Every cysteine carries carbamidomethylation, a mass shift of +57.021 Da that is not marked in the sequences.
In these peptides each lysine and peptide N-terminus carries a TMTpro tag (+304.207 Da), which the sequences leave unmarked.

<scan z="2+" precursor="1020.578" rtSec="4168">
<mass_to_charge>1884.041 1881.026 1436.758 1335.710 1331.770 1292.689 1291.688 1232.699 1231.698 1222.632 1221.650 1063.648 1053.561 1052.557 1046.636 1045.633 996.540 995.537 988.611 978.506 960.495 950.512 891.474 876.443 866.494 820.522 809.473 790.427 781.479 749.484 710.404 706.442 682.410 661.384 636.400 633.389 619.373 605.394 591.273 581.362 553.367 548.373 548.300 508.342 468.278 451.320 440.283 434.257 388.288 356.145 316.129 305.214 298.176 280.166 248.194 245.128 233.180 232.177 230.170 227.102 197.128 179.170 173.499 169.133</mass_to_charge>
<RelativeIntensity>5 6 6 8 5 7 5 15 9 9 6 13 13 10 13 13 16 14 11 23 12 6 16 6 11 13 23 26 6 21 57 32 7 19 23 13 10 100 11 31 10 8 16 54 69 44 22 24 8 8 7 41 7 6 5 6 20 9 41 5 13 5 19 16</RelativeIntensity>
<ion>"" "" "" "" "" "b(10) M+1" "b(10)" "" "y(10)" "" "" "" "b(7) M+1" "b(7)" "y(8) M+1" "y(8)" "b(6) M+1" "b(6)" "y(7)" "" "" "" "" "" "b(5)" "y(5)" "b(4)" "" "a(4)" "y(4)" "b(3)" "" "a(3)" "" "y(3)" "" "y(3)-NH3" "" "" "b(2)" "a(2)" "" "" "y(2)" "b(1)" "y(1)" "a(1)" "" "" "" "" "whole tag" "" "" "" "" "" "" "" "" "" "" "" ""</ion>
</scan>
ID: YIEVGEGPAALQGK, high, 90%
Chemical formula: C80[13C]14H152N18[15N]4O27; Monoisotopic mass: 2039.1548 Da; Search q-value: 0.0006; Protein: Rho GTPase activating protein 32 (Arhgap32, A0ABK0LN08); Measured neutral mass: 2039.141 Da; Residues the ladder does not order: P8-A9

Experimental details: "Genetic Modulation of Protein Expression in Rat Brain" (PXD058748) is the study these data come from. Sample origin: Rattus norvegicus. Sample details: material: whole brain. The protease used was trypsin. Data were collected with HCD fragmentation on Orbitrap Fusion.